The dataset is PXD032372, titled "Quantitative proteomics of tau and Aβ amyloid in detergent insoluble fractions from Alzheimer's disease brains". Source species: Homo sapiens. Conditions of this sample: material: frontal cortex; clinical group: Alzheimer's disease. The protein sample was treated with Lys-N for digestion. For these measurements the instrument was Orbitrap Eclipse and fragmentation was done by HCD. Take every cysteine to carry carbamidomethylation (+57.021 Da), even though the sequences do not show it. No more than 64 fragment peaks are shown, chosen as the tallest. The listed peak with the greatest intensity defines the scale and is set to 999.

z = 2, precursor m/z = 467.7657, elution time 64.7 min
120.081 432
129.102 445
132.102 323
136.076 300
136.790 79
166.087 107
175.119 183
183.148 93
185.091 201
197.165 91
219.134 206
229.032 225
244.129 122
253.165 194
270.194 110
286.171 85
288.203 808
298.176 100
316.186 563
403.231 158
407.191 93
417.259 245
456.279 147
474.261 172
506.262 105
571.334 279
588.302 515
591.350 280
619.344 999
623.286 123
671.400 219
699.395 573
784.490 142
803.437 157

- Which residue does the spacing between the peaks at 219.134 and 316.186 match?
  The spacing of 97.052 matches proline (P), whose residue mass is 97.053.

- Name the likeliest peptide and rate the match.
  KDVLYPSL
Est. probability: 99%
Alternatives: none

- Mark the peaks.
  132.102 [y1], 136.076 [Imm-Y], 219.134 [y2], 244.129 [b2], 298.176 [y3-H2O], 316.186 [y3], 456.279 [b4], 591.350 [a5], 619.344 [b5], 803.437 [b7]

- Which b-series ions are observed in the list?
  b2, b4, b5 and b7.

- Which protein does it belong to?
  Peroxisomal biogenesis factor 19 (PEX19, P40855), residues 185 to 192.

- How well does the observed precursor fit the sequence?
  Theoretical m/z = 467.7658, thus error = -0.3 ppm.

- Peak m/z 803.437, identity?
  The annotation at m/z 803.437 is b7, which stands for the first 7 residues (KDVLYPS), charge 1+.